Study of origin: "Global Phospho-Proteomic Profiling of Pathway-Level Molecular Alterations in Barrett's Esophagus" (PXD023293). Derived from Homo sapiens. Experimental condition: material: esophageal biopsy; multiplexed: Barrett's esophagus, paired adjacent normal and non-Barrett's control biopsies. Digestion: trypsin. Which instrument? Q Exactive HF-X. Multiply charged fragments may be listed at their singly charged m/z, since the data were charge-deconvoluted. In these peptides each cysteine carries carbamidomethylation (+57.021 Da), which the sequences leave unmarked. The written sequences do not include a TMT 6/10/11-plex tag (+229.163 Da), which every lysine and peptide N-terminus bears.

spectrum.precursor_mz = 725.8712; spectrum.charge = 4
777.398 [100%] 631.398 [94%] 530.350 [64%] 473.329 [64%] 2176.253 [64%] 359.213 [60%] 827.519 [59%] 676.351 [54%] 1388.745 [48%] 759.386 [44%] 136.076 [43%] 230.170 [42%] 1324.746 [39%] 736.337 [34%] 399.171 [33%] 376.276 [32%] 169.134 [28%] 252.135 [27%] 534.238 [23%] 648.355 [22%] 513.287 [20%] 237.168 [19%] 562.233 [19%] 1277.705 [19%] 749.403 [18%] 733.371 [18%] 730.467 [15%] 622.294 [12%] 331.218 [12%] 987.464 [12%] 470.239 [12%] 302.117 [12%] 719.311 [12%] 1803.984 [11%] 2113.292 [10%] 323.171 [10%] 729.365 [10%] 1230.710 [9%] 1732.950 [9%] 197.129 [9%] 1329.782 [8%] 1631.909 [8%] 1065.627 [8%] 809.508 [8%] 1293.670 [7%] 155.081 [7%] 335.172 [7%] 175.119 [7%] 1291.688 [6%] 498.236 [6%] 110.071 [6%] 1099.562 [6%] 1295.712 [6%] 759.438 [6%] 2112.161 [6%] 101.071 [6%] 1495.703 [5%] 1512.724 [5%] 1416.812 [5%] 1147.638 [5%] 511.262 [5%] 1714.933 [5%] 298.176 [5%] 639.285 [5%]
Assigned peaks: y1 +K at 376.276, y2 +P at 473.329, y2^2+ at 237.168, y3 +G at 530.350, y4 +T at 631.398, y5 +V at 730.467, y6 +P at 827.519, y10 at 1291.688, y11 +P at 1388.745, b1 +E at 359.213, b3 +PG at 513.287, b4 +Y at 676.351, b5 +T at 777.398, b9 at 1099.562, b13 at 1512.724, y6-H2O at 809.508, y11-CH4SO at 1324.746, b5-H2O at 759.386, b13-NH3 at 1495.703, a1 at 331.218, a4 at 648.355, a5 at 749.403, PG internal at 155.081, PV-CO internal at 169.134, PV internal at 197.129, PPG internal at 252.135, PVT internal at 298.176, PGM[Oxidation] internal at 302.117, PPGA internal at 323.171, PPGM[Oxidation] internal at 399.171, PPGM[Oxidation]Y internal at 562.233, Imm-Q at 101.071, Imm-Y at 136.076, cleaved tag at 230.170
Best match: EPGYTPPGAGNQNPPGM[Oxidation]YPVTGPK
Confidence in the match: 95%
Alternatives: n/a
PTMs: oxidation on M17; Formula: C124[13C]8H200N30[15N]2O39S; Precursor mass error: -0.8 ppm; Matched intensity: 75%; Protein: Lipoma-preferred partner (LPP, Q93052); Residues: 329-352; Measured neutral mass: 2899.456 Da